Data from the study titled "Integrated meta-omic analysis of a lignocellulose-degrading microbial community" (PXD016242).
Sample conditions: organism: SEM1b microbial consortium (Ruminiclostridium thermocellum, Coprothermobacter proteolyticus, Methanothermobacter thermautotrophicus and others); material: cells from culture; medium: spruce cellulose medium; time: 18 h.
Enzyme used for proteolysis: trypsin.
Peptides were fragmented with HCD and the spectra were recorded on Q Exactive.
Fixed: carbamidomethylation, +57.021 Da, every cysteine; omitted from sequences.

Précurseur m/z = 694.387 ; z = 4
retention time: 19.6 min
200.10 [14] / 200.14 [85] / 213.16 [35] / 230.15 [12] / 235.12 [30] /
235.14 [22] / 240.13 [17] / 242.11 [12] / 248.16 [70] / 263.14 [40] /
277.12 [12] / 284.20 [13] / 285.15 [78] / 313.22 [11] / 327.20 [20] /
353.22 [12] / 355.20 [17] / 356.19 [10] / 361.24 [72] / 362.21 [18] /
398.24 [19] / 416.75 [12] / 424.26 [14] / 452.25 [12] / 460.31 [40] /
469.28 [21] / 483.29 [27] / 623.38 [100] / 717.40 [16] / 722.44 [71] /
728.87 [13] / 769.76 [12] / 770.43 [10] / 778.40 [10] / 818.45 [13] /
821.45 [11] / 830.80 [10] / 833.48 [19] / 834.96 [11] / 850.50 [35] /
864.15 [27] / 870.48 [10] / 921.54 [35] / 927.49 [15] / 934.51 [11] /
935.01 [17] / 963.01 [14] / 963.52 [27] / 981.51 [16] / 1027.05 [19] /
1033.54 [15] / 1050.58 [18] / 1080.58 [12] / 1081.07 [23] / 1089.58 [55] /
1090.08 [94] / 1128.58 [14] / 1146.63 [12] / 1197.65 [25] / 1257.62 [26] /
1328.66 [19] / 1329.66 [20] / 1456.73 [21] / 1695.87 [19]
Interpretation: GQVLAKPGSIKPHTYFEAQVYVLTK [99%]
Formula: C130H204N32O35 | Share of listed intensity explained: 78% | Bond coverage: 14 of 24 | Organism: Acetivibrio thermocellus | Observed mass: 2773.519 Da | Order taken from the database: G1-V3, P7-K11, P12-Y15, T24-K25
Fragment matches: 200.10 (int. AQ), 200.14 (int. AK), 213.16 (int. VL), 230.15 (y2-H2O), 235.12 (int. PH), 235.14 (int. VY-CO), 242.11 (int. PGS), 248.16 (y2), 263.14 (int. VY), 277.12 (int. FE), 284.20 (int. VLA), 285.15 (b3), 313.22 (int. LAK), 355.20 (int. PGSI), 361.24 (y3), 362.21 (int. VYV), 398.24 (b4), 416.75 (y7-H2O++), 452.25 (b5-NH3), 460.31 (y4), 469.28 (b5), 483.29 (int. PGSIK), 623.38 (y5), 722.44 (y6), 821.45 (b9-NH3), 830.80 (y22+++), 833.48 (y7-NH3), 850.50 (y7), 921.54 (y8), 927.49 (b17++), 963.01 (b18++), 963.52 (b18++ iso1), 1027.05 (b19++), 1050.58 (y9), 1080.58 (y19-H2O++), 1081.07 (y19-NH3++), 1089.58 (y19++), 1090.08 (y19++ iso1), 1197.65 (y10), 1695.87 (y14)